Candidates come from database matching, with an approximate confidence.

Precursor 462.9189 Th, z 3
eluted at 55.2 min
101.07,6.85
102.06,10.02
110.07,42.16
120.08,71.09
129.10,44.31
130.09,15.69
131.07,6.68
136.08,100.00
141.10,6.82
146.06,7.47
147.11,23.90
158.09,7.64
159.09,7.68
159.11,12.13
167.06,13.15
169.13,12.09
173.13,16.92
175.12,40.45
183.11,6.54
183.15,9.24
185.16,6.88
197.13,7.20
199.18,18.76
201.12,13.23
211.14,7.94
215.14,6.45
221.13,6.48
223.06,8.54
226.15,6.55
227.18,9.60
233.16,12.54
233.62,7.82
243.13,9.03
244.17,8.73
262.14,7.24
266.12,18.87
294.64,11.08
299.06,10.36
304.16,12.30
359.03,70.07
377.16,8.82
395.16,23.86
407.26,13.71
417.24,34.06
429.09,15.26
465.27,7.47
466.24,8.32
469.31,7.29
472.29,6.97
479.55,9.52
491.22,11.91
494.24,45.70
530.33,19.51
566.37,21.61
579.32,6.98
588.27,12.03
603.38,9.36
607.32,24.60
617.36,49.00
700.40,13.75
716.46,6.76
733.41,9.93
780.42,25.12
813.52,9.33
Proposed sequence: HQEVLYSLLER
Chance of being right: 0.99
Mods: none | Formula: C62H99N17O19 | Theoretical neutral mass: 1385.7303 Da | Mass error: +3.3 ppm | Intensity explained: 50% | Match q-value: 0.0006 | Order not shown by the fragments: H1-Q2
Peak labels: 101.07: immonium Q | 102.06: immonium E | 110.07: immonium H | 136.08: immonium Y | 158.09: y1-NH3 | 173.13: internal SL-CO | 175.12: y1 | 183.11: internal SL-H2O | 199.18: internal LL-CO | 201.12: internal SL | 215.14: internal LE-CO | 227.18: internal LL | 243.13: internal LE | 266.12: b2 | 304.16: y2 | 377.16: b3-H2O | 395.16: b3 | 417.24: y3 | 466.24: a4 | 494.24: b4 | 530.33: y4 | 579.32: a5 | 607.32: b5 | 617.36: y5 | 780.42: y6

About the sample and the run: In terms of species, the sample is from Homo sapiens. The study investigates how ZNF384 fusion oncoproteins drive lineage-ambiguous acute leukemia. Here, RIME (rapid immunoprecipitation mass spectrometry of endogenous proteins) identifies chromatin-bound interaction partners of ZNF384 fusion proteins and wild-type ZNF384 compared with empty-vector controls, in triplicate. The protein sample was treated with trypsin for digestion. Tandem mass spectra were obtained on Q Exactive by means of HCD fragmentation.